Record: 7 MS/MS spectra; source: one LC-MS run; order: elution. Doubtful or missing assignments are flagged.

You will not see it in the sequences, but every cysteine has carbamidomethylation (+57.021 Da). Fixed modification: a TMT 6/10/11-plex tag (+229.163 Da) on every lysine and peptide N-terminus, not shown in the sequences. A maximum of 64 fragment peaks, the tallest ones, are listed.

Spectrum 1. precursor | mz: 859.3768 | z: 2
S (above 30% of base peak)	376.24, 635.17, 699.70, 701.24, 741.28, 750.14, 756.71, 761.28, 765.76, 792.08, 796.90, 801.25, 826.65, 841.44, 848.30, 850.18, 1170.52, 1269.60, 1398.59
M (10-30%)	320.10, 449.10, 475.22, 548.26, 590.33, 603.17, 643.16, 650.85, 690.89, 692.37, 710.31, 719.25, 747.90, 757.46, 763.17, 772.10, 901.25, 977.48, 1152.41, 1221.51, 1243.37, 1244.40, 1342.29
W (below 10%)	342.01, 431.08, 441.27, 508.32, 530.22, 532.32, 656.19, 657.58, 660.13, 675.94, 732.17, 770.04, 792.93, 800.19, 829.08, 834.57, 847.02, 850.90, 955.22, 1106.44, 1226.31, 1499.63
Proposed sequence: SNTAGS[+79.9663]QSQVETEA
Est. probability: 0.95
Peak identities:
ion	m/z
b10+	1269.60
prec-H2O++	850.18
b11+	1398.59
b9+	1170.52
y5+	548.26
b4+	603.17
y3+	320.10
y4+	449.10
b5-NH3+	643.16
y7+	763.17
b9-H2O+	1152.41
b2+ or y4-H2O+	431.08
b3+	532.32
b5+	660.13
b7+	955.22
b12+	1499.63
y5-H2O+	530.22

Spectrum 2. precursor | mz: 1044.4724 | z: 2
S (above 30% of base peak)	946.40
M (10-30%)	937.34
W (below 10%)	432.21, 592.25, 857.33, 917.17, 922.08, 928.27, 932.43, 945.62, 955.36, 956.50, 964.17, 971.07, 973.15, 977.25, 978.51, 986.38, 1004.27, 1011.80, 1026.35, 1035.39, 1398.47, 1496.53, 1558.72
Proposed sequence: SDS[+79.9663]EEKS[+79.9663]DSEK
Est. probability: 0.80
Other contenders: S[+79.9663]DSEEKS[+79.9663]DSEK [0.05]
Positional isomers that this scan does not fully resolve.
Peak identities under the best match:
ion	m/z
y3+	592.25
b8-H3PO4+	1398.47
b8+	1496.53
y9-H3PO4+	1558.72

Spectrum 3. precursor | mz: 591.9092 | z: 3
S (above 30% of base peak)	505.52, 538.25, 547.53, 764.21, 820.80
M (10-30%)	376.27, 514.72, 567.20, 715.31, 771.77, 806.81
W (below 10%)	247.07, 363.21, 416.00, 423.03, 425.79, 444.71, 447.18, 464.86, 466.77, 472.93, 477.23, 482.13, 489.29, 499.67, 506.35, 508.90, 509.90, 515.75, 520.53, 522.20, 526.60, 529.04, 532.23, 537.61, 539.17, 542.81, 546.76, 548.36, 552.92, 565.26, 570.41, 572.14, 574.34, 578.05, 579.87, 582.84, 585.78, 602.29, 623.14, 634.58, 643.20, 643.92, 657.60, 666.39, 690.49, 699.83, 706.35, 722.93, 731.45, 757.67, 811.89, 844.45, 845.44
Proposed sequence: VHGEPTS[+79.9663]DLS[+79.9663]DID
Est. probability: 0.80
Other contenders: VHGEPT[+79.9663]SDLS[+79.9663]DID [0.15]
Positional isomers that this scan does not fully resolve.
Peak identities under the best match:
ion	m/z
b12++	820.80
b11++	764.21
b12-H3PO4++	771.77
b11-H3PO4++	715.31
b8++	567.20

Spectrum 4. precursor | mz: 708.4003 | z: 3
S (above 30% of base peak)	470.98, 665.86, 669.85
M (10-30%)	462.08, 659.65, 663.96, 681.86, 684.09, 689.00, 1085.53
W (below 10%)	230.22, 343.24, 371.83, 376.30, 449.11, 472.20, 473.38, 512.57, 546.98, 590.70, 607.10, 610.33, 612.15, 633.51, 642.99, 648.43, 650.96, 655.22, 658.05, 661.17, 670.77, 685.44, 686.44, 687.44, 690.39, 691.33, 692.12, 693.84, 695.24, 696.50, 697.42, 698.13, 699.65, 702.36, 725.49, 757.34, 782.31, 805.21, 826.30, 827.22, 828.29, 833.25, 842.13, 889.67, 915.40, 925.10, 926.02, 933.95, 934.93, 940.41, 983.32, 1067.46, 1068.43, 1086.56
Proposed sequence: IETIAASST[+79.9663]PTPIRK
Est. probability: 0.70
Other contenders: IETIAASS[+79.9663]TPTPIRK [0.15]; IETIAAS[+79.9663]STPTPIRK [0.10]
Positional isomers that this scan does not fully resolve.
Peak identities under the best match:
ion	m/z
y6++	470.98
b9-H3PO4+	1085.53
y10++	684.09
y1+	376.30
b9-H3PO4+ isotope	1086.56
y7-H3PO4++	512.57
b5+	757.34
b1+	343.24
y14-H3PO4++	842.13
b7+	915.40
y4-NH3+	725.49
y9++	648.43

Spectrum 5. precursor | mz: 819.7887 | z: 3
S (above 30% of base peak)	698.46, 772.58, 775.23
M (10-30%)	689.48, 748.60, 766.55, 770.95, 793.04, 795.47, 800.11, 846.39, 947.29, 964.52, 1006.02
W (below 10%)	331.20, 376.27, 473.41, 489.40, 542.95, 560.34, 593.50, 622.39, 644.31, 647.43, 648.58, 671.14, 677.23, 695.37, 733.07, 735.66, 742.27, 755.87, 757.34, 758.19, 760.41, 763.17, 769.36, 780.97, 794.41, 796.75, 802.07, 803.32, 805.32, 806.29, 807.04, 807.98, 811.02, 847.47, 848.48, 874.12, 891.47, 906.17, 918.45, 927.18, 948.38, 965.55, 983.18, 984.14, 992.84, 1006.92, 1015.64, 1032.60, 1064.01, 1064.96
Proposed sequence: TPPVAVTS[+79.9663]PITHTAQSALK
Est. probability: 0.85
Other contenders: TPPVAVT[+79.9663]SPITHTAQSALK [0.10]
Positional isomers that this scan does not fully resolve.
Peak identities under the best match:
ion	m/z
y5+	775.23
y11++	698.46
b8-H3PO4+	964.52
b14-H3PO4++	793.04
y7+	947.29
y6+	846.39
y11-H2O++	689.48
y2+	489.40
y4+	647.43
y1+	376.27
y9++	593.50
y6+ isotope	847.47
y18++	1064.01
y3+	560.34
b1+	331.20
b6+	794.41
b8-H3PO4+ isotope	965.55
b5+	695.37
y7+ isotope	948.38
y4+ isotope	648.58
b12++	755.87

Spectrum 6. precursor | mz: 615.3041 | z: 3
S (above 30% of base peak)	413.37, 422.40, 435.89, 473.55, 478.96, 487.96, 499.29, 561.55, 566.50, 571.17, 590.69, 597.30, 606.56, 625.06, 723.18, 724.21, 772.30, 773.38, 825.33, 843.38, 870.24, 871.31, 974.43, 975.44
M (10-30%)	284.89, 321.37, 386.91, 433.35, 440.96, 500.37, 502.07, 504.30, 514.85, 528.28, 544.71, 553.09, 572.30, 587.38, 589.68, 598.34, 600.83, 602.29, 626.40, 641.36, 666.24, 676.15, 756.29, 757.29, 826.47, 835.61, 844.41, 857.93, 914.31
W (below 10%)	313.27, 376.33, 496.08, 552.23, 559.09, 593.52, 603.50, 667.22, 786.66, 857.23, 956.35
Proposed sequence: ANLLDSMFGS[+79.9663]PGGLR
Est. probability: 0.99
Peak identities:
ion	m/z
b8++	561.55
y7+	723.18
y8+	870.24
b7+	974.43
b7++	487.96
b6+	843.38
y8++	435.89
y14++	772.30
y8+ isotope	871.31
y7+ isotope	724.21
y5+	499.29
b7+ isotope	975.44
b3+	528.28
b9++	589.68
b5+	756.29
b6+ isotope	844.41
y10++	544.71
y6+	666.24
b4+	641.36
b14++	835.61
y11++	602.29
y5+ isotope	500.37
b5+ isotope	757.29
y7-H3PO4++	313.27
b14-H3PO4++	786.66
y6+ isotope	667.22

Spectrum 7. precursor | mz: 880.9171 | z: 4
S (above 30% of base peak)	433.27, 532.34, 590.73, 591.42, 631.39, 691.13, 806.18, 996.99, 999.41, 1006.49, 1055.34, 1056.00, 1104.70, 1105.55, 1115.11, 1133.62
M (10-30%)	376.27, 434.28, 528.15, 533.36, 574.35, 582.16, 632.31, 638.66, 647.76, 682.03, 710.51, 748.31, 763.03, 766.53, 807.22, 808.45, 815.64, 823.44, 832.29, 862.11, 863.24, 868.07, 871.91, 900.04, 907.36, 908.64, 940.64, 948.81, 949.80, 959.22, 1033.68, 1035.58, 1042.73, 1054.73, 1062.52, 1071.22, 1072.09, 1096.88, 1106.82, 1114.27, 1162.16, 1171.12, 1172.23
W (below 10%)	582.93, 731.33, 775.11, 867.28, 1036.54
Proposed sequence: VASSSSGNNFLSGSPAS[+79.9663]PMGDILQTPQFQMR
Est. probability: 0.65
Other contenders: VASSSSGNNFLSGS[+79.9663]PASPMGDILQTPQFQMR [0.15]
Positional isomers that this scan does not fully resolve.
Peak identities under the best match:
ion	m/z
y17++	999.41
y6+	806.18
y10++	631.39
y19++	1071.22
y21++	1171.12
y7+	907.36
y6+ isotope	807.22
y18++	1042.73
y8+	1035.58
b4+	574.35
b6+	748.31
b9+ or y18-H2O++	1033.68
y8+ isotope	1036.54

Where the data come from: The origin of the sample is Homo sapiens. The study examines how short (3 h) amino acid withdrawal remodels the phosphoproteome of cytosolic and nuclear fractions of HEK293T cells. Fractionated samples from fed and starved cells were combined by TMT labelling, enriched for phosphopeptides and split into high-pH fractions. Conditions of this sample: strain: HEK293T; material: cells; extract: phosphopeptide enrichment (Fe-NTA); fraction: 1. Proteolytic enzyme: trypsin. Tandem mass spectra were obtained on Orbitrap Fusion Lumos by means of CID fragmentation. Fragment m/z values are accurate only to about 0.5.